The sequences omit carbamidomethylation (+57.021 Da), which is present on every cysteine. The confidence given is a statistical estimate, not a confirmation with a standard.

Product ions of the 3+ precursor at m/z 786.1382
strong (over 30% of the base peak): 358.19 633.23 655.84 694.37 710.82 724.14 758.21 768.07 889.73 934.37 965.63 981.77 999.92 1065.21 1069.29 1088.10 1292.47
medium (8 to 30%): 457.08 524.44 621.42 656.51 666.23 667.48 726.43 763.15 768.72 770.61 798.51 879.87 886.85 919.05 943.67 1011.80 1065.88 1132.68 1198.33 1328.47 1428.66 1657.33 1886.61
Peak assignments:
| m/z | ion |
|---|---|
| 358.19 | y3+ |
| 457.08 | y4+ |
| 621.42 | b6+ |
| 768.72 | y14++ |
| 798.51 | y7+ |
| 934.37 | b9+ |
| 981.77 | y18++ |
| 999.92 | b19++ |
| 1065.88 | y20++ |
Likeliest peptide: IIPAILEALPEVVSIVQNVNPK
Assignment confidence: 90%
Mass error: +6.4 ppm; Explained intensity: 26%; Backbone bonds with an ion: 8 of 21; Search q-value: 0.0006; Source protein: 23S rRNA m(5)U-1939 methyltransferase (C8U37_10689, A0A2T5IMB5); Protein positions: 233-254; Organism: Trichococcus patagoniensis; Precursor neutral mass: 2355.393 Da

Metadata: Sample source (organism): Trichococcus patagoniensis. Cells lysed by French press; 40 µg protein run briefly on SDS gel, Coomassie stained, reduced and carbamidomethylated, cut into 4 slices, in-gel trypsin digestion; nanoLC–LTQ-Orbitrap XL MS/MS. Proteolysis was carried out with trypsin. The data were collected using CID fragmentation. Low-resolution MS/MS; allow 0.5 m/z on fragment masses.